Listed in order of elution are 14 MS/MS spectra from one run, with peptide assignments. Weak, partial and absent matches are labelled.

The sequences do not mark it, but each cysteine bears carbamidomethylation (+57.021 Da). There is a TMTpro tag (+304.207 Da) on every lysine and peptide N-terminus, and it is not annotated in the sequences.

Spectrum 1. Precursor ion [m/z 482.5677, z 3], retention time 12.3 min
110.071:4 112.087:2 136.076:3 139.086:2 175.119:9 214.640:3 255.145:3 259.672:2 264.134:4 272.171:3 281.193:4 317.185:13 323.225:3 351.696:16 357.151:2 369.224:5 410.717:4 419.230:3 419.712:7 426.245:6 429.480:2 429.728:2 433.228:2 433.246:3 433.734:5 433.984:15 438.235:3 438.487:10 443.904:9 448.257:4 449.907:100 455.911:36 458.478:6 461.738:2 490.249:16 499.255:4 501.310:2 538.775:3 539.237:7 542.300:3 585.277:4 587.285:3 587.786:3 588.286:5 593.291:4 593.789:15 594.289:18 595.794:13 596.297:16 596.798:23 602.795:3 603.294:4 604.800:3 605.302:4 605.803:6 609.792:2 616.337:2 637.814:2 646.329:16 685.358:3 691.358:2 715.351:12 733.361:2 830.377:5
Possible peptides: {"GRDS[Phospho]YGGPPR": "99%"}
Cleavages seen: 7 of 9
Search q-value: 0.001
Annotation: 112.087 = R-NH3 immonium, 136.076 = Y immonium, 175.119 = y1, 255.145 = y2-NH3, 259.672 = b2^2+, 272.171 = y2, 317.185 = b3^2+, 351.696 = b4-H3PO4^2+, 369.224 = y3, 426.245 = y4, 433.228 = b5-H3PO4^2+, 449.907 = prec-H3PO4^3+, 461.738 = b6-H3PO4^2+, 490.249 = b7-H3PO4^2+, 501.310 = b2-NH3, 538.775 = b8-H3PO4^2+, 539.237 = b7^2+, 616.337 = b3-NH3, 646.329 = y6, 715.351 = y7-H3PO4, 830.377 = y8-H3PO4

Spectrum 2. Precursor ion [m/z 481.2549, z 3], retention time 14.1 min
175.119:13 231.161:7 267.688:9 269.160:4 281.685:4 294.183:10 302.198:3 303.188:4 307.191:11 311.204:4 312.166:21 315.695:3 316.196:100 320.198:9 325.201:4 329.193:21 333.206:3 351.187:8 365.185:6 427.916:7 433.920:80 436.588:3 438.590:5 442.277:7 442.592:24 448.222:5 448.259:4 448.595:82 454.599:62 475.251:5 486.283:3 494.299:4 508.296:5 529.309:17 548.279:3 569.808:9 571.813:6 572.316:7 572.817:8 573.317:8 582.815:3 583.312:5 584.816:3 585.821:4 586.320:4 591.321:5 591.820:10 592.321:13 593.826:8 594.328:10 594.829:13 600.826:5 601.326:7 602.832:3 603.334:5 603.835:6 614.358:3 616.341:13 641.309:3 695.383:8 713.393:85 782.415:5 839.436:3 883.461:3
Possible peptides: {"RTS[Phospho]PSSLPGR": "99%"}
Cleavages seen: 8 of 9
From protein: Transmembrane protein 201 (TMEM201, Q5SNT2)
Annotation: 175.119 = y1, 231.161 = b1^2+, 281.685 = b2^2+, 312.166 = y3-NH3, 316.196 = b3-H3PO4^2+, 329.193 = y3, 365.185 = b3^2+, 442.277 = y4, 448.222 = b5-H2O^2+, 448.595 = prec-H3PO4^3+, 475.251 = prec-H2O^3+, 508.296 = b7-H3PO4^2+, 529.309 = y5, 548.279 = b7-H2O^2+, 616.341 = y6, 695.383 = y7-H2O, 713.393 = y7, 782.415 = y8-H3PO4, 883.461 = y9-H3PO4

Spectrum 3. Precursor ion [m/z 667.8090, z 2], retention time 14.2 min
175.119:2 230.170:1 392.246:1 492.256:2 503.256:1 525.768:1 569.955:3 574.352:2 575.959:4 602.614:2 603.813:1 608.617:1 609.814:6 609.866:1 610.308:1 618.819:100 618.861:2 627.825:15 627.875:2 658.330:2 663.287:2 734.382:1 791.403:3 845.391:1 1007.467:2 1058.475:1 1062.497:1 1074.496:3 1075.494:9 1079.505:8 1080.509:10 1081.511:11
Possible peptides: {"SIS[Phospho]CGPSSR": "98%"}
Cleavages seen: 4 of 8
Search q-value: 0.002
Annotation: 175.119 = y1, 392.246 = b1, 503.256 = y5, 574.352 = b3-H3PO4, 618.819 = prec-H3PO4^2+, 663.287 = y6, 734.382 = b4-H3PO4, 791.403 = b5-H3PO4, 845.391 = y8-H3PO4

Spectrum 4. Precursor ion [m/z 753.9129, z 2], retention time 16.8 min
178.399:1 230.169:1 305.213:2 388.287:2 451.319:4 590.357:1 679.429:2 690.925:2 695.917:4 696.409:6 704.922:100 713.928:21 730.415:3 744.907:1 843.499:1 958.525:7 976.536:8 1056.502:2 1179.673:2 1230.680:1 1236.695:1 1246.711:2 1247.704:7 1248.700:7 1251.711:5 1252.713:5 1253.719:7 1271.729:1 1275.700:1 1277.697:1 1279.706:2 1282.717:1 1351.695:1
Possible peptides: {"ERAS[Phospho]LDK": "98%"}
Cleavages seen: 3 of 6
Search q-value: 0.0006
From protein: SAFB-like transcription modulator (SLTM, Q9NWH9)
Annotation: 305.213 = cleaved tag, 451.319 = y1, 590.357 = b2, 679.429 = y3, 704.922 = prec-H3PO4^2+, 730.415 = b4-H3PO4, 744.907 = prec-H2O^2+, 843.499 = b5-H3PO4, 958.525 = b6-H3PO4, 1056.502 = b6

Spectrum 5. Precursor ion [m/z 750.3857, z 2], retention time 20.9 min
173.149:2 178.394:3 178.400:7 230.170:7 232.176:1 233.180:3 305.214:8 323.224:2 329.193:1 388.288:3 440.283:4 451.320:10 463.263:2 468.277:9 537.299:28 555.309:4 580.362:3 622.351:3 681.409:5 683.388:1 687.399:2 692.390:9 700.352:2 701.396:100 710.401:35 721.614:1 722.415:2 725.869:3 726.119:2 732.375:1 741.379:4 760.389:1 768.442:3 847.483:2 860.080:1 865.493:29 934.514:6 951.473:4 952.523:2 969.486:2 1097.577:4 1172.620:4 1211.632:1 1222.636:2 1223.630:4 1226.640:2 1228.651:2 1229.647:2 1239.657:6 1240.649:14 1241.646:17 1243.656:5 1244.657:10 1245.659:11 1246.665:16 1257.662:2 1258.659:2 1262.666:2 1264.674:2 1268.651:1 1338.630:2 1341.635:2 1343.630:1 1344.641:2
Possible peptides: {"YS[Phospho]PSTEK": "99%"}
Cleavages seen: 6 of 6
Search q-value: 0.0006
From protein: Nuclear receptor-binding factor 2 (NRBF2, Q96F24)
Annotation: 305.214 = cleaved tag, 440.283 = a1, 451.320 = y1, 468.277 = b1, 537.299 = b2-H3PO4, 580.362 = y2, 681.409 = y3, 701.396 = prec-H3PO4^2+, 741.379 = prec-H2O^2+, 768.442 = y4, 847.483 = y5-H2O, 865.493 = y5, 934.514 = y6-H3PO4, 951.473 = b6-H3PO4

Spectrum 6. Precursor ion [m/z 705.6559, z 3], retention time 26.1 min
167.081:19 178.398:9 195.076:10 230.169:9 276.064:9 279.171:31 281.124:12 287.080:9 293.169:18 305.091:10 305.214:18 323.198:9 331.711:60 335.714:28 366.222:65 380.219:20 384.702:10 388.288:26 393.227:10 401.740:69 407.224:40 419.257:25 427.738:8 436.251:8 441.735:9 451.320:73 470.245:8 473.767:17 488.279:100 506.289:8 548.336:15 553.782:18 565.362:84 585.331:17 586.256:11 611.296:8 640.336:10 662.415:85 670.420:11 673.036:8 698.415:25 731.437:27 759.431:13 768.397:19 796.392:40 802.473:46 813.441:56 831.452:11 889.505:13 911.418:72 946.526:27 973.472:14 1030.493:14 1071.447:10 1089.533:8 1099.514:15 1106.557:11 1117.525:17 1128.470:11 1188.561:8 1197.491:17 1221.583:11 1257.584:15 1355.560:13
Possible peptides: {"NS[Phospho]PLDCGSAS[Phospho]PNK": "99%"}
Cleavages seen: 9 of 12
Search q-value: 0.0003
From protein: Ankyrin repeat domain-containing protein 17 (ANKRD17, O75179)
Annotation: 276.064 = internal DC, 287.080 = internal CGS-H2O, 305.091 = internal CGS, 305.214 = cleaved tag, 323.198 = y3-NH3^2+, 331.711 = y3^2+, 366.222 = y4-H3PO4^2+, 401.740 = y5-H3PO4^2+, 419.257 = b1, 451.320 = y1, 473.767 = y7-H3PO4^2+, 488.279 = b2-H3PO4, 548.336 = y2-NH3, 553.782 = y8-H3PO4^2+, 565.362 = y2, 585.331 = b3-H3PO4, 586.256 = b2, 611.296 = y9-H3PO4^2+, 662.415 = y3, 698.415 = b4-H3PO4, 731.437 = y4-H3PO4, 768.397 = a4, 796.392 = b4, 802.473 = y5-H3PO4, 813.441 = b5-H3PO4, 889.505 = y6-H3PO4, 911.418 = b5, 946.526 = y7-H3PO4, 973.472 = b6-H3PO4, 1030.493 = b7-H3PO4, 1071.447 = b6, 1106.557 = y8-H3PO4, 1117.525 = b8-H3PO4, 1128.470 = b7, 1188.561 = b9-H3PO4, 1197.491 = b8-H2O, 1221.583 = y9-H3PO4, 1355.560 = b10-H3PO4

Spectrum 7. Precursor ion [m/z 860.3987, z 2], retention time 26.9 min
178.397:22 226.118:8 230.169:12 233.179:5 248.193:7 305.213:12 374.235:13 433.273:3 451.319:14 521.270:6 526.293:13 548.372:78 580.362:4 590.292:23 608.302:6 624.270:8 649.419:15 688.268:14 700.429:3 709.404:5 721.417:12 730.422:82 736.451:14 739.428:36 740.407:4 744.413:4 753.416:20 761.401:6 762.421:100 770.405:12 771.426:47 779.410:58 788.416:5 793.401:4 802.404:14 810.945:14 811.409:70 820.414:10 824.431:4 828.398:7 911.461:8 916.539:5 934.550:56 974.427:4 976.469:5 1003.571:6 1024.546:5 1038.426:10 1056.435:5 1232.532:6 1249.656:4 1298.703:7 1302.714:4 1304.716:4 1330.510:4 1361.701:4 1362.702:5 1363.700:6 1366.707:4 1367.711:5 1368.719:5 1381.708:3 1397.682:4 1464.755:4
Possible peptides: {"S[Phospho]M[Oxidation]S[Phospho]PTSTPK": "98%"}
Cleavages seen: 5 of 8
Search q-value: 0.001
From protein: Pre-mRNA cleavage complex 2 protein Pcf11 (PCF11, O94913)
Annotation: 305.213 = cleaved tag, 451.319 = y1, 521.270 = b2-H3PO4, 548.372 = y2, 649.419 = y3, 688.268 = b3-H3PO4, 736.451 = y4, 811.409 = prec-H3PO4^2+, 828.398 = prec-CH4SO^2+, 916.539 = y6-H2O, 934.550 = y6, 1003.571 = y7-H3PO4

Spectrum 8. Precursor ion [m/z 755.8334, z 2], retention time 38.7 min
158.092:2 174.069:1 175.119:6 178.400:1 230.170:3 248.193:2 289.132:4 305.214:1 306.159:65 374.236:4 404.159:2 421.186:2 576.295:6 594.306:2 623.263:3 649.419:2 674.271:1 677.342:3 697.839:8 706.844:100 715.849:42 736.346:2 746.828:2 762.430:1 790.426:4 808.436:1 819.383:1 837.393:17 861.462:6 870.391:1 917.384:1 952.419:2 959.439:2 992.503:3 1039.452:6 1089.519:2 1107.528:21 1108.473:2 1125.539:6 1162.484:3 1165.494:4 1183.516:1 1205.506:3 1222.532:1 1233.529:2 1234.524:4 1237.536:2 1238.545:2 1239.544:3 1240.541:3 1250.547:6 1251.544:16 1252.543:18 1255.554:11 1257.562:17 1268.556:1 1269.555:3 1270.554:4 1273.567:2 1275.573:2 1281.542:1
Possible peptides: {"S[Phospho]SDTLAMDMR": "99%"}
Cleavages seen: 9 of 9
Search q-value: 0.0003
From protein: Protein PRRC2B (PRRC2B, Q5JSZ5)
Annotation: 158.092 = y1-NH3, 175.119 = y1, 289.132 = y2-NH3, 305.214 = cleaved tag, 306.159 = y2, 404.159 = y3-NH3, 421.186 = y3, 576.295 = b3-H3PO4, 623.263 = y5, 674.271 = b3, 677.342 = b4-H3PO4, 706.844 = prec-H3PO4^2+, 736.346 = y6, 746.828 = prec-H2O^2+, 790.426 = b5-H3PO4, 819.383 = y7-H2O, 837.393 = y7, 861.462 = b6-H3PO4, 870.391 = b5-H2O, 952.419 = y8, 959.439 = b6, 992.503 = b7-H3PO4, 1039.452 = y9, 1107.528 = b8-H3PO4, 1205.506 = b8

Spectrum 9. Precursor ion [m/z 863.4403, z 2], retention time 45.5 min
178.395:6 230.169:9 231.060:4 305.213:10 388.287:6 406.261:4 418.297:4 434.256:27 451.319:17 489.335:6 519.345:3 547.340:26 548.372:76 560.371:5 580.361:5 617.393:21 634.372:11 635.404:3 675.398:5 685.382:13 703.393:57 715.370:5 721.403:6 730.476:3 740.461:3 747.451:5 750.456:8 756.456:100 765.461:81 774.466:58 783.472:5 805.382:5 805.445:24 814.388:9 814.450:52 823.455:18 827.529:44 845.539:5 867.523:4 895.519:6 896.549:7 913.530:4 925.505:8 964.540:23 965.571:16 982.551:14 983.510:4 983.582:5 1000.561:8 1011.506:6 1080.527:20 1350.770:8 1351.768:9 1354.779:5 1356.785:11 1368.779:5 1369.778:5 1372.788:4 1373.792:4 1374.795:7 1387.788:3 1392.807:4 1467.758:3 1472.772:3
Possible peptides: {"ELSS[Phospho]PIS[Phospho]PK": "99%"}
Cleavages seen: 7 of 8
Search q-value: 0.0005
From protein: Microtubule-associated protein 1A (MAP1A, P78559)
Annotation: 305.213 = cleaved tag, 406.261 = a1, 434.256 = b1, 451.319 = y1, 519.345 = a2, 547.340 = b2, 548.372 = y2, 617.393 = y3-H3PO4, 634.372 = b3, 703.393 = b4-H3PO4, 715.370 = y3, 730.476 = y4-H3PO4, 814.450 = prec-H3PO4^2+, 827.529 = y5-H3PO4, 913.530 = b6-H3PO4, 925.505 = y5, 983.510 = a6, 1011.506 = b6, 1080.527 = b7-H3PO4

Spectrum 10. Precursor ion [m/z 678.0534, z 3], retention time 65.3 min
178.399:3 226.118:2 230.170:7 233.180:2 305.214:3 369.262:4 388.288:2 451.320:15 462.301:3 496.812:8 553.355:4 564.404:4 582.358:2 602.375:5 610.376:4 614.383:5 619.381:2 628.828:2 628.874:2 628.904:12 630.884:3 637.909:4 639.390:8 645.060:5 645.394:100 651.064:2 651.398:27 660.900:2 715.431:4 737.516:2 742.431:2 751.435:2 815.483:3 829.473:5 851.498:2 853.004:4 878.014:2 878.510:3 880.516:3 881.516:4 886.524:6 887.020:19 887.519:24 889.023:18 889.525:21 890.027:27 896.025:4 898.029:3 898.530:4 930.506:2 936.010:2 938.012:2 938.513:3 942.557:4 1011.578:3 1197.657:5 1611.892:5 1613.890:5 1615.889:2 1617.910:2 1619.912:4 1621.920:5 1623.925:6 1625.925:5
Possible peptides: {"KWS[Phospho]LNTYK": "99%"}
Cleavages seen: 7 of 7
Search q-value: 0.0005
From protein: Arfaptin-1 (ARFIP1, P53367)
Annotation: 305.214 = cleaved tag, 369.262 = b1^2+, 451.320 = y1, 462.301 = b2^2+, 496.812 = b3-H3PO4^2+, 553.355 = b4-H3PO4^2+, 610.376 = b5-H3PO4^2+, 614.383 = y2, 645.394 = prec-H3PO4^3+, 660.900 = b6-H3PO4^2+, 715.431 = y3, 737.516 = b1, 742.431 = b7-H3PO4^2+, 829.473 = y4, 942.557 = y5, 1011.578 = y6-H3PO4, 1197.657 = y7-H3PO4

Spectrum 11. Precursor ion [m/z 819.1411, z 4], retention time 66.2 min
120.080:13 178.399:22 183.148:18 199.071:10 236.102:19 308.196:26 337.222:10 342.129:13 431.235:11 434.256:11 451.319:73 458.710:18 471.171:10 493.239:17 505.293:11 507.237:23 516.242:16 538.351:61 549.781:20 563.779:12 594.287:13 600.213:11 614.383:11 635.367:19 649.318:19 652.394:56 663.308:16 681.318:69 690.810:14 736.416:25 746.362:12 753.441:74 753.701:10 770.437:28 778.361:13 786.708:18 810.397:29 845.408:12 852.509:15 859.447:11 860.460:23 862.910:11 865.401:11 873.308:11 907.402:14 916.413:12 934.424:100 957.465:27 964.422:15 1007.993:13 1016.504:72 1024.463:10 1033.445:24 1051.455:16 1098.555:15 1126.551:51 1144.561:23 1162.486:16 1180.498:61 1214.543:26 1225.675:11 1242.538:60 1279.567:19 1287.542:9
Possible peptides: {"ECSPSS[Phospho]PLPPLPEDEEGSEVTNSK": "98%"}
Cleavages seen: 11 of 23
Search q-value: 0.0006
From protein: Protein lin-37 homolog (LIN37, Q96GY3)
Annotation: 308.196 = internal PLP, 342.129 = internal PED, 434.256 = b1, 451.319 = y1, 471.171 = internal PEDE, 538.351 = y2, 594.287 = b2, 600.213 = internal PEDEE, 635.367 = y3-NH3, 649.318 = internal PPLPED, 652.394 = y3, 663.308 = b3-H2O, 681.318 = b3, 736.416 = y4-NH3, 753.441 = y4, 852.509 = y5, 862.910 = y13^2+, 865.401 = b5, 934.424 = b6-H3PO4, 1007.993 = y16-NH3^2+, 1016.504 = y16^2+, 1144.561 = b8-H3PO4, 1214.543 = a8, 1242.538 = b8

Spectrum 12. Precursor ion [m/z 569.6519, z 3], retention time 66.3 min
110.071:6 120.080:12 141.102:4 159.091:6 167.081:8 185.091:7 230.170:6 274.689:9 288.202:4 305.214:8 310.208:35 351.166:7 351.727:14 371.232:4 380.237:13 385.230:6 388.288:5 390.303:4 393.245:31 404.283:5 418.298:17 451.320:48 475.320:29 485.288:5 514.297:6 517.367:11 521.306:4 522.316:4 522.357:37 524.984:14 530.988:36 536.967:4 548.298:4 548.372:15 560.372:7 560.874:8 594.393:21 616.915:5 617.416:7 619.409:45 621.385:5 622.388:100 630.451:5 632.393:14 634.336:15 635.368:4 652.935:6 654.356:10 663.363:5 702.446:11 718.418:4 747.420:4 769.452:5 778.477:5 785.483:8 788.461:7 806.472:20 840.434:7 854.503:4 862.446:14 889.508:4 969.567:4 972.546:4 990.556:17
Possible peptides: {"IGFPSTT[Phospho]PAK": "95%"}
Cleavages seen: 7 of 9
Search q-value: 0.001
From protein: CAP-Gly domain-containing linker protein 1 (CLIP1, P30622)
Annotation: 120.080 = F immonium, 167.081 = internal PS-H2O, 185.091 = internal PS, 305.214 = cleaved tag, 310.208 = y3^2+, 351.727 = y4-H3PO4^2+, 390.303 = a1, 418.298 = b1, 451.320 = y1, 475.320 = b2, 522.357 = y2, 594.393 = a3, 619.409 = y3, 622.388 = b3, 702.446 = y4-H3PO4, 778.477 = a5, 788.461 = b5-H2O, 806.472 = b5, 889.508 = b6-H2O, 990.556 = b7-H3PO4

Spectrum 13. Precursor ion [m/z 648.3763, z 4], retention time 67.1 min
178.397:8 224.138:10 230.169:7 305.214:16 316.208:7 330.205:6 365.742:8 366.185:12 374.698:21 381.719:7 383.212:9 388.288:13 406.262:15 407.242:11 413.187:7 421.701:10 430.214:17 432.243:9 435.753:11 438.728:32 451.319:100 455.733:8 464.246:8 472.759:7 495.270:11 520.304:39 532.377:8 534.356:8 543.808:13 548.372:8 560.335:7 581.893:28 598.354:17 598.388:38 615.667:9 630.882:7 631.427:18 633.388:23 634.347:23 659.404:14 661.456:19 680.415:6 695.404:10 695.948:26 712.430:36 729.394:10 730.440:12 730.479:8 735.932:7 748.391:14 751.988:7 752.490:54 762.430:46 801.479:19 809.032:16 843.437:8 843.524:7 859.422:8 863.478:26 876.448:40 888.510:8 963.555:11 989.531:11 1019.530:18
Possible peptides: {"TNNNQILEVKS[Phospho]PIK": "99%"}
Cleavages seen: 10 of 13
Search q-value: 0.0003
From protein: Protein AF-9 (MLLT3, P42568)
Annotation: 305.214 = cleaved tag, 365.742 = y4-H3PO4^2+, 406.262 = b1, 451.319 = y1, 520.304 = b2, 532.377 = internal VK, 581.893 = y5-H3PO4^2+, 630.882 = y5^2+, 631.427 = y6-H3PO4^2+, 634.347 = b3, 661.456 = y3, 680.415 = y6^2+, 695.948 = y7-H3PO4^2+, 730.479 = y4-H3PO4, 735.932 = y7-H2O^2+, 748.391 = b4, 752.490 = y8-H3PO4^2+, 801.479 = y8^2+, 809.032 = y9-H3PO4^2+, 859.422 = b5-NH3, 876.448 = b5, 989.531 = b6

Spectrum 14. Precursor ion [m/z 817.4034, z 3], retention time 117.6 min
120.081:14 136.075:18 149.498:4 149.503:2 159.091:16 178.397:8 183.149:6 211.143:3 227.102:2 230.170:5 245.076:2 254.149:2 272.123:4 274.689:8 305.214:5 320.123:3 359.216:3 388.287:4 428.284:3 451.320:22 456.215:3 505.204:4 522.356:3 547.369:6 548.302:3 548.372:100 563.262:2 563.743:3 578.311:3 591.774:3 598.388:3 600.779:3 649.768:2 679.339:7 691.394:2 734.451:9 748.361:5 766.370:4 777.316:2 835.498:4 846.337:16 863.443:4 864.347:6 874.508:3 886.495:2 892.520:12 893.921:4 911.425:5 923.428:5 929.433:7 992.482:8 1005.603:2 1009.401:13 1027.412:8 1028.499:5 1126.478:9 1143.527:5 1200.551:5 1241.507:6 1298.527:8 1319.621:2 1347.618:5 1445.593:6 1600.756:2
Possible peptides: {"SS[Phospho]SMSYVDGFIGTWPK": "35%", "SSS[Phospho]MSYVDGFIGTWPK": "35%", "S[Phospho]SSMSYVDGFIGTWPK": "30%"}
From protein: Calmodulin-regulated spectrin-associated protein 2 (CAMSAP2, Q08AD1)
Annotation (first sequence): 120.081 = F immonium, 136.075 = Y immonium, 159.091 = W immonium, 272.123 = internal VDG, 274.689 = y2^2+, 305.214 = cleaved tag, 320.123 = internal DGF, 359.216 = y3-NH3^2+, 451.320 = y1, 548.302 = b3-H3PO4, 548.372 = y2, 679.339 = b4-H3PO4, 734.451 = y3, 766.370 = b5-H3PO4, 777.316 = b4, 835.498 = y4, 846.337 = b5-H2O, 864.347 = b5, 874.508 = y5-H2O, 892.520 = y5, 929.433 = b6-H3PO4, 1005.603 = y6, 1009.401 = b6-H2O, 1027.412 = b6, 1028.499 = b7-H3PO4, 1126.478 = b7, 1143.527 = b8-H3PO4, 1200.551 = b9-H3PO4, 1241.507 = b8, 1298.527 = b9, 1347.618 = b10-H3PO4, 1445.593 = b10

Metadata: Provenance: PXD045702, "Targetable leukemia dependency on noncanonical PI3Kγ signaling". The biological source of the sample is Homo sapiens. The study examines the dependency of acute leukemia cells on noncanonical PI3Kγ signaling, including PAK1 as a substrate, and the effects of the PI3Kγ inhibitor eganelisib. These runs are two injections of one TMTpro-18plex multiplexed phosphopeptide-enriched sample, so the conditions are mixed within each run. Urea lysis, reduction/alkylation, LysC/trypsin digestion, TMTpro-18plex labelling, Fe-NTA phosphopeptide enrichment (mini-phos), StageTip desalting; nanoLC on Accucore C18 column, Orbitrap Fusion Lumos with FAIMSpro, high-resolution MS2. Conditions of this sample: extract: phosphopeptide enrichment (Fe-NTA). The protease here was trypsin. Recorded with HCD fragmentation (instrument: Orbitrap Fusion Lumos).